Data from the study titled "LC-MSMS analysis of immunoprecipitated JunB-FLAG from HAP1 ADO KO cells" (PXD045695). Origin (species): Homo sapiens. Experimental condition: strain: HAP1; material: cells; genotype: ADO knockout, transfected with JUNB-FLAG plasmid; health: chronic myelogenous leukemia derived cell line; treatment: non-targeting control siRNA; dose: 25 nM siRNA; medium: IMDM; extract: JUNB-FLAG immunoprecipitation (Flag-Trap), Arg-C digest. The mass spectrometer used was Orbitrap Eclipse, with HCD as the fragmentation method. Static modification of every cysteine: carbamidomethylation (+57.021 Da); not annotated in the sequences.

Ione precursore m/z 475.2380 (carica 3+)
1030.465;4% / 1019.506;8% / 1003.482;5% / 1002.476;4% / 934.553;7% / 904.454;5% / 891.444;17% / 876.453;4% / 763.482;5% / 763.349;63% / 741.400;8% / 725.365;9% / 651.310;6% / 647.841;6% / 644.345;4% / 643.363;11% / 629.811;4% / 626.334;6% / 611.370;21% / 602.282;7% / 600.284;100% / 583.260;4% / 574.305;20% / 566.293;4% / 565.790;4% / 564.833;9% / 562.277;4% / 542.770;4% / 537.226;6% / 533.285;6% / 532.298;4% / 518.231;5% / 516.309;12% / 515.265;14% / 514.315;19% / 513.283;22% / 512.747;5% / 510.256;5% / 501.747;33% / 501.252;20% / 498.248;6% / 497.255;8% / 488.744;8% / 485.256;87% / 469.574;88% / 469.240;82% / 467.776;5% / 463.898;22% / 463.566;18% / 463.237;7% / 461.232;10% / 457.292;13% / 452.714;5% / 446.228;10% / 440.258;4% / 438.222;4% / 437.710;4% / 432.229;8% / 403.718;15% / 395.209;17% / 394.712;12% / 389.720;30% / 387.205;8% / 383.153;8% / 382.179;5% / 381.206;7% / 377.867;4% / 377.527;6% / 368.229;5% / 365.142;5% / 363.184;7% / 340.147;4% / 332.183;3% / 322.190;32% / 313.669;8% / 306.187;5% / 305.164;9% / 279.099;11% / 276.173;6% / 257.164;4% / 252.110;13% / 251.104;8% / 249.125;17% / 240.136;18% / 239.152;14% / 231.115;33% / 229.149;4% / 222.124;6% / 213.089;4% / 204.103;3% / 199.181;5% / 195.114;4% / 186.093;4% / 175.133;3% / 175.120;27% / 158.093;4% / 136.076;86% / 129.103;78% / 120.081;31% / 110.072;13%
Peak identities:
m/z 175.120: y1 +R
m/z 322.190: y2 +F
m/z 485.256: y3 +Y
m/z 600.284: y4 +D
m/z 763.349: y5 +Y
m/z 382.179: y5(2+)
m/z 891.444: y6 +K
m/z 446.228: y6(2+)
m/z 1019.506: y7 +Q
m/z 510.256: y7(2+)
m/z 574.305: y8(2+) +K
m/z 647.841: y9(2+) +F
m/z 432.229: y9(3+)
m/z 158.093: y1-NH3
m/z 305.164: y2-NH3
m/z 583.260: y4-NH3
m/z 437.710: y6-NH3(2+)
m/z 1002.476: y7-NH3
m/z 501.252: y7-H2O(2+)
m/z 501.747: y7-NH3(2+)
m/z 565.790: y8-NH3(2+)
m/z 387.205: b3-H2O
m/z 515.265: b4-H2O
m/z 643.363: b5-H2O
m/z 644.345: b5-NH3
m/z 403.718: b6-H2O(2+)
m/z 461.232: b7-H2O(2+)
m/z 542.770: b8-H2O(2+)
m/z 249.125: a2
m/z 469.240: prec-H2O(3+)
m/z 251.104: YD-CO internal
m/z 257.164: KQ internal
m/z 276.173: FK internal
m/z 279.099: YD internal
m/z 120.081: imm(F)
m/z 136.076: imm(Y)
m/z 469.574: prec-H2O(3+) 13C
m/z 566.293: y8-NH3(2+) 13C
m/z 1003.482: y7-NH3 13C
Best candidate: EFKQKYDYFR [very strong]
Modifications: none
Elemental formula: C68H94N16O18
Matched intensity: 59%
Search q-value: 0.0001
Protein: E3 ubiquitin-protein ligase NEDD4-like (NEDD4L, Q96PU5)
Location: 596-605
Species: Homo sapiens
Observed mass: 1422.692 Da
Order taken from the database: none